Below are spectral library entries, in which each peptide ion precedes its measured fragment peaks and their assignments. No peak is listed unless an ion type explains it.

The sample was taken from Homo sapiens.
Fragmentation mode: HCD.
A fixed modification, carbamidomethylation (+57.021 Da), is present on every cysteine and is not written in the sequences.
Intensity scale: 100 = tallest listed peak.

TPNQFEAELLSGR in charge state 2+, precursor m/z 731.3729
101.072	15	imm Q
102.055	8	imm E
120.081	65	imm F
171.113	39	a(2)
175.119	26	y(1)
199.108	43	b(2)
201.124	20	internal LS
212.103	27	internal PN
215.139	11	internal EL-CO
232.141	11	y(2)
243.110	35	internal NQ
243.134	8	internal EL
295.140	14	b(3)-H2O
296.125	13	b(3)-NH3
313.151	11	b(3)
319.173	38	y(3)
340.162	27	internal PNQ
390.176	10	internal NQF
413.214	10	a(4)
424.183	8	b(4)-NH3
432.257	26	y(4)
441.210	28	b(4)
545.341	38	y(5)
560.284	10	a(5)
566.294	8	y(10)-H2O^2+
588.279	10	b(5)
672.331	18	y(12)-NH3^2+
674.385	29	y(6)
680.846	30	y(12)^2+
681.350	34	y(12)^2+ 13C
722.365	4	p-H2O^2+
722.857	23	p-NH3^2+
745.422	58	y(7)
874.464	90	y(8)
1021.532	100	y(9)
1132.569	12	y(10)-NH3
1149.591	35	y(10)
1246.607	10	y(11)-NH3
1263.634	44	y(11)
Confidence: confident, 99%

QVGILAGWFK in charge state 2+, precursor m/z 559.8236
120.081	18	imm F
129.066	4	internal AG
129.103	18	y(1)-H2O
130.087	14	y(1)-NH3
143.119	40	internal GI-CO
147.113	23	y(1)
157.134	2	internal LA-CO
159.092	27	imm W
171.113	5	internal GI
185.130	3	internal LA
199.181	2	internal IL-CO
200.140	70	a(2)
210.125	23	b(2)-H2O
211.109	15	b(2)-NH3
216.114	6	internal GW-CO
227.176	2	internal IL
228.135	15	b(2)
242.151	4	internal LAG
244.109	16	internal GW
267.146	15	b(3)-H2O
268.128	5	b(3)-NH3
270.182	2	internal VGI
276.172	8	y(2)-H2O
284.199	6	internal GIL
285.156	9	b(3)
294.182	56	y(2)
306.161	4	internal WF-CO
315.146	19	internal AGW
334.156	3	internal WF
355.236	2	internal GILA
370.246	2	a(4)
380.231	15	b(4)-H2O
381.214	26	b(4)-NH3
391.178	4	internal GWF
398.243	2	b(4)
428.231	8	internal LAGW
462.215	6	internal AGWF
480.263	17	y(3)
493.315	11	b(5)-H2O
494.301	8	b(5)-NH3
537.284	47	y(4)
550.819	53	p-H2O^2+
564.354	9	b(6)-H2O
608.321	75	y(5)
621.375	24	b(7)-H2O
721.406	100	y(6)
797.473	1	a(8)
807.454	13	b(8)-H2O
825.467	2	b(8)
834.491	8	y(7)
891.512	88	y(8)
954.524	6	b(9)-H2O
972.532	2	b(9)
990.583	6	y(9)
Confidence: confident, 99%

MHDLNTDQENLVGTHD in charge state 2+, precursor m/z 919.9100
110.072	24	imm H
221.105	4	internal TH-H2O
239.116	5	internal TH
241.113	15	a(2)
253.095	16	y(2)-H2O
269.109	100	b(2)
271.106	46	y(2)
296.137	5	internal GTH
343.163	5	internal DLN
366.126	9	b(3)-H2O
372.155	11	y(3)
384.136	64	b(3)
411.166	6	y(4)-H2O
429.176	55	y(4)
456.248	5	internal ENLV
469.226	7	a(4)
480.225	3	internal HDLN
497.222	21	b(4)
510.237	2	y(5)-H2O
528.245	24	y(5)
594.241	2	b(5)-NH3
599.750	3	b(10)^2+
611.264	16	b(5)
641.331	9	y(6)
656.296	1	b(11)^2+
694.304	4	b(6)-H2O
695.292	3	b(6)-NH3
712.314	9	b(6)
755.374	14	y(7)
827.342	15	b(7)
844.386	4	b(15)-H2O^2+
845.379	6	y(15)-H2O^2+
853.398	3	b(15)^2+
853.892	4	b(15)^2+ 13C
854.388	25	y(15)^2+
866.406	3	y(8)-H2O
884.424	8	y(8)
910.905	14	p-H2O^2+
911.400	26	p-NH3^2+
938.382	2	b(8)-NH3
955.401	7	b(8)
994.472	4	y(9)-H2O
995.450	8	y(9)-NH3
1012.477	12	y(9)
1084.444	9	b(9)
1109.497	3	y(10)-H2O
1127.505	14	y(10)
1198.500	8	b(10)
1210.550	3	y(11)-H2O
1211.538	3	y(11)-NH3
1228.556	20	y(11)
1283.585	3	a(11)
1294.558	3	b(11)-NH3
1311.574	15	b(11)
1324.592	5	y(12)-H2O
1325.576	6	y(12)-NH3
1342.600	24	y(12)
1393.625	5	b(12)-NH3
1410.644	18	b(12)
1437.679	4	y(13)-H2O
1438.678	4	y(13)-H2O 13C
1455.680	18	y(13)
1467.676	4	b(13)
1550.704	3	b(14)-H2O
1552.708	4	y(14)-H2O
1553.697	8	y(14)-NH3
1568.726	4	b(14)
1570.709	37	y(14)
Confidence: confident, 99%

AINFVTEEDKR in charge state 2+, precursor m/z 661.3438
120.081	17	imm F
157.133	73	a(2)
158.093	6	y(1)-NH3
173.129	5	internal VT-CO
175.119	34	y(1)
183.113	6	internal VT-H2O
185.128	34	b(2)
201.123	22	internal VT
228.134	9	internal IN
234.123	35	internal NF-CO
244.129	3	internal DK
262.118	27	internal NF
286.187	3	y(2)-NH3
299.171	52	b(3)
303.214	68	y(2)
361.188	9	internal NFV
389.191	6	y(6)^2+
401.217	6	y(3)-NH3
418.243	18	y(3)
430.211	5	y(7)-NH3^2+
438.725	7	y(7)^2+
446.238	23	b(4)
512.259	9	y(8)^2+
545.306	4	b(5)
547.282	11	y(4)
560.768	5	y(9)-NH3^2+
569.280	8	y(9)^2+
676.323	15	y(5)
759.367	3	y(6)-H2O
777.373	100	y(6)
858.425	3	y(7)-H2O
859.421	5	y(7)-NH3
876.441	80	y(7)
886.426	6	b(8)-H2O
1023.508	41	y(8)
1120.529	10	y(9)-NH3
1137.551	60	y(9)
Confidence: confident, 99%

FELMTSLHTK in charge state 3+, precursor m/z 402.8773
84.045	3	imm E-H2O
84.081	2	imm K-NH3
86.097	36	imm L/I
102.055	5	imm E
104.053	12	imm M
110.071	8	imm H
120.081	100	imm F
129.102	3	y(1)-H2O
147.113	5	y(1)
205.101	2	internal MT-CO
215.139	14	internal EL-CO
217.137	19	internal LM-CO
225.123	2	internal EL-H2O
233.096	2	internal MT
239.114	5	internal HT
243.134	5	internal EL
245.132	6	internal LM
248.161	5	y(2)
249.123	29	a(2)
277.119	14	b(2)
320.129	1	internal MTS
367.207	3	y(3)-H2O
385.220	7	y(3)
390.201	2	b(3)
400.212	2	y(7)-H2O^2+
409.215	2	y(7)^2+
498.304	6	y(4)
585.338	10	y(5)
668.371	6	y(6)-H2O
686.381	27	y(6)
817.425	10	y(7)
Confidence: confident, 99%

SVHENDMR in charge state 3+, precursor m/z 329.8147
102.055	7	imm E
104.053	5	imm M
110.071	57	imm H
112.087	5	imm R-NH3
157.108	2	y(1)-H2O
158.092	8	y(1)-NH3
159.113	38	a(2)
175.119	44	y(1)
187.107	3	b(2)
209.140	4	internal VH-CO
237.134	20	internal VH
239.114	4	internal HE-CO
249.097	5	internal HE-H2O
267.108	11	internal HE
289.132	7	y(2)-NH3
306.159	100	y(2)
324.166	9	b(3)
363.139	3	internal HEN-H2O
366.175	3	internal VHE
381.150	3	internal HEN
392.164	3	y(6)-H2O^2+
392.655	17	y(6)-NH3^2+
401.168	22	y(6)^2+
403.173	3	y(3)-H2O
404.160	2	y(3)-NH3
421.185	13	y(3)
435.199	4	b(4)-H2O
442.191	5	y(7)-NH3^2+
450.702	4	y(7)^2+
453.208	6	b(4)
496.178	12	internal HEND
518.204	3	y(4)-NH3
535.228	7	y(4)
550.226	2	b(5)-NH3
567.255	2	b(5)
646.258	4	y(5)-H2O
647.245	13	y(5)-NH3
664.270	17	y(5)
Confidence: confident, 99%